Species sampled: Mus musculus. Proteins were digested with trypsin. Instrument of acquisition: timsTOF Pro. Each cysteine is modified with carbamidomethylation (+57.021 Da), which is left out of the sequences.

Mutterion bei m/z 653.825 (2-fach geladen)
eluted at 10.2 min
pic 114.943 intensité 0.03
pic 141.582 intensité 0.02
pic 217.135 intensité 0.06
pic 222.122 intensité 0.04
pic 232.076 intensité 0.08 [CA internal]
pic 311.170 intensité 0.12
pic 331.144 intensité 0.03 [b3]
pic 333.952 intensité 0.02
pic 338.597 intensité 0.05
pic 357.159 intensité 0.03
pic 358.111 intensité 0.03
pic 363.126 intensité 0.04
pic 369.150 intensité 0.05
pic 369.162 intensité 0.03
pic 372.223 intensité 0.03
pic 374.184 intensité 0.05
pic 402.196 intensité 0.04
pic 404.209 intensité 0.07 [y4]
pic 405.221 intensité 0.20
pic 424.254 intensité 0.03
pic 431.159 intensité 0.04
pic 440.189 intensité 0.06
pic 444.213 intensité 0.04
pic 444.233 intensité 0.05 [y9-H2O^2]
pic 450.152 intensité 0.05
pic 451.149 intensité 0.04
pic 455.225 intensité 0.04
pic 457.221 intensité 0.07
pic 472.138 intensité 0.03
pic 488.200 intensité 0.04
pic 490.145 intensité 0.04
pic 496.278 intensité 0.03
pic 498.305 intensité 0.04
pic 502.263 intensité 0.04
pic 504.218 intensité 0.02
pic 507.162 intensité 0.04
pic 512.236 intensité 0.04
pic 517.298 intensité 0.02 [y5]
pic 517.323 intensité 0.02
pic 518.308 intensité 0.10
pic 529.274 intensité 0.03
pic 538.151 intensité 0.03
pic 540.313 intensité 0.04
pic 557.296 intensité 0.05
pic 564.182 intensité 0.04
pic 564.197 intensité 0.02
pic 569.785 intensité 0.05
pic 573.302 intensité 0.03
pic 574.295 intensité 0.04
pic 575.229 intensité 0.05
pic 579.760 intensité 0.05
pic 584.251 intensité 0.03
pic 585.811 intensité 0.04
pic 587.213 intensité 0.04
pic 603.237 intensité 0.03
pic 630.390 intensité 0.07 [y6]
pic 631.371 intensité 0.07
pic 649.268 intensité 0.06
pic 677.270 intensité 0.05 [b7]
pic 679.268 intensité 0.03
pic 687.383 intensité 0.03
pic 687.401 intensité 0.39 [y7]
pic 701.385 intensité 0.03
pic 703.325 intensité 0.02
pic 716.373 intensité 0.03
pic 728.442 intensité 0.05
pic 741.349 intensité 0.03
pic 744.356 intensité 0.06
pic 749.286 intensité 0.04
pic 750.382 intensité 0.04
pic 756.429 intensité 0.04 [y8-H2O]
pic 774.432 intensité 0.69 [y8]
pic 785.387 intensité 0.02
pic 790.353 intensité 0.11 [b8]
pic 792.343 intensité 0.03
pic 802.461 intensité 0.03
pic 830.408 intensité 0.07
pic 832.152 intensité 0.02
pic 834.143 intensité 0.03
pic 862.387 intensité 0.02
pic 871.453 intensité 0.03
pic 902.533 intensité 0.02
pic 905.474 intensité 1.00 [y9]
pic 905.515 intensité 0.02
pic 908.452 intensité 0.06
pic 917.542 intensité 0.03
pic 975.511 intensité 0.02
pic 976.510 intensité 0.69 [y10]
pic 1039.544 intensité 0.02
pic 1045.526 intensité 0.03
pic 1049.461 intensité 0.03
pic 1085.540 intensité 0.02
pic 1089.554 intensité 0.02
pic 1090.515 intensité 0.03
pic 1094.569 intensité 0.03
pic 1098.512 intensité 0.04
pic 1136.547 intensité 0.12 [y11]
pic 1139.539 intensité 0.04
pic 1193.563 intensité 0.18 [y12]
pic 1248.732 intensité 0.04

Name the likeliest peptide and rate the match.
IGCAMSGLIADAK
Assignment confidence: confident, 99%

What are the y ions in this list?
y4, y5, y6, y7, y8, y9, y10, y11 and y12.

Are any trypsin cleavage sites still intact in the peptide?
No, none.

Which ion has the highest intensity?
m/z 905.474 is labelled y9, which refers to the last 9 residues (MSGLIADAK), charge 1+.